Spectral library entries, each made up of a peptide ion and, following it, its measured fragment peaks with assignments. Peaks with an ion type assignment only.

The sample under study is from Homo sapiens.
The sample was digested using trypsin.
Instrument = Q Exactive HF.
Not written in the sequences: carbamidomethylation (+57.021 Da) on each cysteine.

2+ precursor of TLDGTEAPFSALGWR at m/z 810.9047
120.081	65	immonium F
159.093	9	immonium W
175.120	40	y1
187.144	72	a2
197.129	12	b2-H2O
215.139	36	b2
670.308	10	b7-H2O
760.379	10	y14 2+
760.875	11	y14 2+ isotope
933.492	100	y8
1004.531	41	y9
1133.573	27	y10
1291.648	19	y12
1406.674	24	y13
How sure: 99%